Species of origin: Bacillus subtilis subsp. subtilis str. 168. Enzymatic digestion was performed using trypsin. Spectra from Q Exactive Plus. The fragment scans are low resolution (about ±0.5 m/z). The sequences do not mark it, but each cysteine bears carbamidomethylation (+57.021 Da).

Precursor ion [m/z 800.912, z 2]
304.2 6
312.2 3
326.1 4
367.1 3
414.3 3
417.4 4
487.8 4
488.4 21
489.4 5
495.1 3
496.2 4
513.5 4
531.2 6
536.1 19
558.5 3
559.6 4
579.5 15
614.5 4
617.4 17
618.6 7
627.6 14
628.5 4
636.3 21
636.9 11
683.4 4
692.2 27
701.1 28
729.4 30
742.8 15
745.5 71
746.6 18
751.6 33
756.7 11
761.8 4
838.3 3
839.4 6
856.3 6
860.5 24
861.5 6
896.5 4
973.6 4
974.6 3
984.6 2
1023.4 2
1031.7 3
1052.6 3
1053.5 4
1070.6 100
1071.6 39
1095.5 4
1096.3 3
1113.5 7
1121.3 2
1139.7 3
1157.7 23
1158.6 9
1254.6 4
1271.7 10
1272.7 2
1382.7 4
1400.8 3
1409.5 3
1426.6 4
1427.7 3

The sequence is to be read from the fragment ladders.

The precursor at m/z 800.912 with charge 2+ has a neutral mass of 1599.809 Da.

Starting from water plus a proton (19.018), the y series reads from the C-terminus:
y2 304.2: +285.2 = a mass that would fit E + R, or V + W
y3 417.4: +113.2 = L/I
y4 488.4: +71.0 = A
y5 617.4: +129.0 = E
y6 745.5: +128.1 = K/Q
y7 860.5: +115.0 = D
y8 973.6: +113.1 = L/I
y9 1070.6: +97.0 = P
y10 1157.7: +87.1 = S
y11 1271.7: +114.0 = N
y12 1400.8: +129.1 = E
Interval from the last y ion to the full peptide (MH+): 200.0 = a mass that would fit A + E, or L/I + S, or T + V

b-ion ladder, read starting at the N-terminus, from a single proton (1.007):
b 531.2: +530.2 = a gap, not read here
b 984.6: +453.4 = a gap, not read here
b 1113.5: +128.9 = E

What the steps support is [200.0]ENSPLD(K/Q)EAL[285.2]; they leave the rest open. Each L may be isoleucine.

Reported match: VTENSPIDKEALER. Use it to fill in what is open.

VT weighs 200.116, for the gap of 200.0.
ER weighs 285.144, for the gap of 285.2.
Calculated mass 1599.810 Da; observed 1599.809 Da.

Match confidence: almost certain
What each peak is:
304.2,y2
312.2,b3-H2O
417.4,y3
488.4,y4
489.4,y4 isotope
531.2,b5
536.1,y9 2+
579.5,y10 2+
617.4,y5
618.6,y5 isotope
627.6,y11-H2O 2+
636.3,y11 2+
701.1,y12 2+
745.5,y6
746.6,y6 isotope
751.6,y13 2+
839.4,b8-NH3
860.5,y7
861.5,y7 isotope
973.6,y8
984.6,b9
1052.6,y9-H2O
1070.6,y9
1071.6,y9 isotope
1113.5,b10
1139.7,y10-H2O
1157.7,y10
1158.6,y10 isotope
1271.7,y11
1272.7,y11 isotope
1382.7,y12-H2O
1400.8,y12